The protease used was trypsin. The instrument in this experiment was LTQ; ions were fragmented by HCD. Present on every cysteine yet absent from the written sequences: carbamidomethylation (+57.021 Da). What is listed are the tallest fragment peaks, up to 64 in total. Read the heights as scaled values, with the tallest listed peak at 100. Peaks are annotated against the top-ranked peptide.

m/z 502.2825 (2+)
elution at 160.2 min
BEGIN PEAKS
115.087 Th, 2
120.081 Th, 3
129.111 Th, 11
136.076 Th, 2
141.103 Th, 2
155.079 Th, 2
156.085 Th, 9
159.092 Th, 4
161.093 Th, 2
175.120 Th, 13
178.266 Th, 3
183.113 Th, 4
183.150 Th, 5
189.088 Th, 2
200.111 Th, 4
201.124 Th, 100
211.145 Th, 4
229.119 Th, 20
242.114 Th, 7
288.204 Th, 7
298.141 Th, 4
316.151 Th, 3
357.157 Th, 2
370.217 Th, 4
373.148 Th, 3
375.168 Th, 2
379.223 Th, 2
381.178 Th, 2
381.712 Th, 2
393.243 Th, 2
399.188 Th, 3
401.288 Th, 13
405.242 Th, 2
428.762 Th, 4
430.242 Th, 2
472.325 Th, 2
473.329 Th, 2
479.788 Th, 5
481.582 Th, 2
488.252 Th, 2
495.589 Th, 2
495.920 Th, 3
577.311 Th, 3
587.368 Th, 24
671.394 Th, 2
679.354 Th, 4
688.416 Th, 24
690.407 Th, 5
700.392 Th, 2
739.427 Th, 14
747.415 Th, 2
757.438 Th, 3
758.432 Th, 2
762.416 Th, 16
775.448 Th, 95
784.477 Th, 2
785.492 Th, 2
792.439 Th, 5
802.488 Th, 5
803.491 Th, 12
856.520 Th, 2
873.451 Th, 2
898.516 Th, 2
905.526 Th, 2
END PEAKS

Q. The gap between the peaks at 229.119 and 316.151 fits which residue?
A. Spacing 87.032 -> serine (S), residue mass 87.032.

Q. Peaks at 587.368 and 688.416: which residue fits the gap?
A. The two peaks differ by 101.048; this matches threonine (T), residue mass 101.048.

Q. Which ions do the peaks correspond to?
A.
mz,ion
175.12,y1 +R
288.20,y2 +L
401.29,y3 +L
587.37,y4 +W
688.42,y5 +T
775.45,y6 +S
229.12,b2 +DL
316.15,b3 +S
671.39,y5-NH3
757.44,y6-H2O
379.22,y6-H2O++
298.14,b3-H2O
399.19,b4-H2O
201.12,a2
161.09,int. ST-CO
189.09,int. ST
357.16,int. STW-H2O
375.17,int. STW
488.25,int. LSTW
159.09,Imm-W

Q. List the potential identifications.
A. {"DLSTWLLR": 0.99}

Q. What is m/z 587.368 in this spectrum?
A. At m/z 587.368 the ion is y4, which denotes the last 4 residues (WLLR), charge 1+.

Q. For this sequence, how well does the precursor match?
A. The theoretical m/z is 502.2822, which gives an error of +0.6 ppm.